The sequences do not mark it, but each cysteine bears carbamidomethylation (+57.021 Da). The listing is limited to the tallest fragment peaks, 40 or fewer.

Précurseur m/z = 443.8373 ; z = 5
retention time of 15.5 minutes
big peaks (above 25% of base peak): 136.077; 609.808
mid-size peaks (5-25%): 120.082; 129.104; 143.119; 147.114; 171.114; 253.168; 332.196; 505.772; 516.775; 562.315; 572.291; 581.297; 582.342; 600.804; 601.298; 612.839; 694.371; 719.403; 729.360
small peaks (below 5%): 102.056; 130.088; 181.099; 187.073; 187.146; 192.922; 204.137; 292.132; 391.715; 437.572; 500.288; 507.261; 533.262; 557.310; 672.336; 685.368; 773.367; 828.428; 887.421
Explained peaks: 147.114 y_1 +K, 332.196 y_4 +GGA, 582.342 y_6 +HL, 719.403 y_7 +H, 516.775 y_10++ +GQQ, 581.297 y_11++ +E, 609.808 y_12++ +G, 129.104 y_1-H2O, 130.088 y_1-NH3, 572.291 y_11-H2O++, 600.804 y_12-H2O++, 601.298 y_12-NH3++, 143.119 int IG-CO, 171.114 int IG, 187.073 int GE, 102.056 Imm-E, 120.082 Imm-F
Rank 1: [Acetyl]-IPFNRLTIGEGQQHHLGGAK
Estimated confidence: 90%
Formula: C98H155N31O28
Calculated mass: 2214.1658 Da
Mass error: -7.1 ppm
Intensity explained: 59%
Bond coverage: 7 of 19
Taxon: Homo sapiens
Measured neutral mass: 2214.150 Da
Residues whose order the peaks leave open: I1-I8, G11-Q13, H15-L16, G17-A19

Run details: Organism: Homo sapiens. Recorded for this sample: material: blood plasma; clinical group: obesity; extract: undepleted plasma digest. The data were collected using HCD fragmentation.